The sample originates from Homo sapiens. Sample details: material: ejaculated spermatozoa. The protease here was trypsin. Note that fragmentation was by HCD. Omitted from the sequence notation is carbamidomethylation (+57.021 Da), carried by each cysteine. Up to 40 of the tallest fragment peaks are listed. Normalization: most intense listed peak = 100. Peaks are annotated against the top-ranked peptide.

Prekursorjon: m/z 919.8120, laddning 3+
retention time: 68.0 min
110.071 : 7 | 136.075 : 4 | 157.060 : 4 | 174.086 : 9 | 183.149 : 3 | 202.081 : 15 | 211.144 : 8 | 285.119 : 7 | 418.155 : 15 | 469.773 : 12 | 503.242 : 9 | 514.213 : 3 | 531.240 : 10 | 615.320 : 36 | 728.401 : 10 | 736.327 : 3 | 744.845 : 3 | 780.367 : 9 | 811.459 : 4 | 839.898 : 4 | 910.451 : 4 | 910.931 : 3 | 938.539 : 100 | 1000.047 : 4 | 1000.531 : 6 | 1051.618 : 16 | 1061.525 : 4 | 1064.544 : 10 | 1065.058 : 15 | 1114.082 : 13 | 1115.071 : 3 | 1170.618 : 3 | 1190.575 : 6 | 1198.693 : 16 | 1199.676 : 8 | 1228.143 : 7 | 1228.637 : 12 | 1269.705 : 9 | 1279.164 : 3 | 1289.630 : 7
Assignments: 615.320 (y5), 728.401 (y6), 938.539 (y8), 469.773 (y8++), 1051.618 (y9), 1198.693 (y10), 811.459 (y14++), 1000.047 (y17++), 1064.544 (y18++), 1114.082 (y19++), 1170.618 (y20++), 202.081 (b2), 418.155 (b4), 531.240 (b5), 744.845 (b13++), 780.367 (b14++), 910.451 (b16++), 1228.143 (b22++), 285.119 (b3-H2O), 514.213 (b5-NH3), 736.327 (b13-NH3++), 174.086 (a2), 503.242 (a5), 183.149 (internal LP-CO), 211.144 (internal LP), 110.071 (imm H), 136.075 (imm Y), 1228.637 (b22++ isotope)
Sequences that fit:
- NSTDLVEYVDKSHAFLPIIPNTQR (almost certain)
Modified residues: none | Calculated mass: 2756.4133 Da | Mass error: +0.3 ppm | Matched intensity: 83% | Protein match: Protein FAM81B (FAM81B, Q96LP2) | Taxon: Homo sapiens